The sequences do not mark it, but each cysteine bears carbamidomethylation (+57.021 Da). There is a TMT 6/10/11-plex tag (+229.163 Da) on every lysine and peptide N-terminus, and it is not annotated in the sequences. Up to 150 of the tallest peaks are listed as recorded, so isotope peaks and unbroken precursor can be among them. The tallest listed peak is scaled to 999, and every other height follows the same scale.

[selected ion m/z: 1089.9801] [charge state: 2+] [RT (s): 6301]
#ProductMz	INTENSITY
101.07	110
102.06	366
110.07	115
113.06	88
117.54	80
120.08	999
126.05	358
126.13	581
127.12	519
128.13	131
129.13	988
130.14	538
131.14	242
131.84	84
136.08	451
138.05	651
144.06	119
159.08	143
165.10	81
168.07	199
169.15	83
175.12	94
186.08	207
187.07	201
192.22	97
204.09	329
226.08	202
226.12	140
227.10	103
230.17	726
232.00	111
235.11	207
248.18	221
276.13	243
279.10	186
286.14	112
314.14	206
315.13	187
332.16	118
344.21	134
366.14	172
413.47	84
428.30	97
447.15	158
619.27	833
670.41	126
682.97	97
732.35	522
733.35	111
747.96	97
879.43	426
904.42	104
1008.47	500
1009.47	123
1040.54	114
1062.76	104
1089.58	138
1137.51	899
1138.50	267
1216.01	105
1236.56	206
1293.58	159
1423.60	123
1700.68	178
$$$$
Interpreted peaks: 332.16 y3 +QNA; 344.21 b1 +N; 619.27 b3 +CD; 732.35 b4 +L; 879.43 b5 +F; 1008.47 b6 +E; 1137.51 b7 +E; 1236.56 b8 +V; 1293.58 b9 +G; 187.07 y2-NH3; 314.14 y3-H2O; 315.13 y3-NH3; 276.13 internal FQ; 279.10 internal YD; 286.14 internal EVG; 101.07 Imm-Q; 102.06 Imm-E; 120.08 Imm-F; 136.08 Imm-Y; 230.17 tag ion; 126.13 reporter ion; 127.12 reporter ion; 128.13 reporter ion; 129.13 reporter ion; 130.14 reporter ion; 131.14 reporter ion; 733.35 b4 iso1; 1009.47 b6 iso1; 1138.50 b7 iso1
Peptide matches:
  NCDLFEEVGEYDFQNA: 99%
Modifications: only the fixed ones
Theoretical neutral mass: 2177.9415 Da
Precursor mass error: +1.9 ppm
Explained intensity: 67%
Backbone bonds with an ion: 9 of 15
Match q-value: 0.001
Measured neutral mass: 2177.946 Da
Specificity: one end was not made by the enzyme
Order taken from the database: C2-D3, E10-F13, Q14-A16

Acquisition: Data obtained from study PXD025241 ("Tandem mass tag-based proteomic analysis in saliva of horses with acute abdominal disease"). Taxonomy: Equus caballus. Sample conditions: material: saliva; mixed conditions: acute abdominal disease and healthy horses with pooled internal standard. Protein digestion was performed with trypsin. MS/MS acquired on Q Exactive Plus.